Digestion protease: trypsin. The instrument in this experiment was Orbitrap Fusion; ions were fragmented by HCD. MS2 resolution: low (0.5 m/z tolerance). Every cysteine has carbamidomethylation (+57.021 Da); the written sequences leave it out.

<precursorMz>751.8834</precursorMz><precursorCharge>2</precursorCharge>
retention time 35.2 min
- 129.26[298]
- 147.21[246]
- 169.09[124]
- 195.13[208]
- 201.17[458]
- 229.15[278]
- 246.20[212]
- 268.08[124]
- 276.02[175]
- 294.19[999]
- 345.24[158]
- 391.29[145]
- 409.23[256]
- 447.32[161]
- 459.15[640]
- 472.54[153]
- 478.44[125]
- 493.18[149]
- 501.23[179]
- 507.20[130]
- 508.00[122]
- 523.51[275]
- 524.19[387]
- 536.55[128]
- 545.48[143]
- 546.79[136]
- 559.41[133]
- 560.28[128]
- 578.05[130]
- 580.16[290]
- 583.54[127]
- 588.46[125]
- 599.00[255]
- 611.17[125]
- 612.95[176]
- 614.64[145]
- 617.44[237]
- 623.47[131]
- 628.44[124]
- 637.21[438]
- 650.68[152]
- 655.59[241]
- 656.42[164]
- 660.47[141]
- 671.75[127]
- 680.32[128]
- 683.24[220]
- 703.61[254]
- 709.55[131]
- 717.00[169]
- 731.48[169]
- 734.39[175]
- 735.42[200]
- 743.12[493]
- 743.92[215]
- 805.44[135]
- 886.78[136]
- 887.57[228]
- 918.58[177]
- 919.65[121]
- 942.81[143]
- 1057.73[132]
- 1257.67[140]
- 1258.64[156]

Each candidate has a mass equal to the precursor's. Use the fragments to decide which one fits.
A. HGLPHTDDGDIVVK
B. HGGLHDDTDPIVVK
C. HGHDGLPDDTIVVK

Pick C, HGHDGLPDDTIVVK.

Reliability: 99%
Peak identities: 743.12 p-H2O^2+, 129.26 y1-H2O, 229.15 y2-NH3, 147.21 y1, 617.44 b6, 246.20 y2, 195.13 b2, 447.32 b4, 345.24 y3, 1257.67 b12, 886.78 y8, 559.41 y5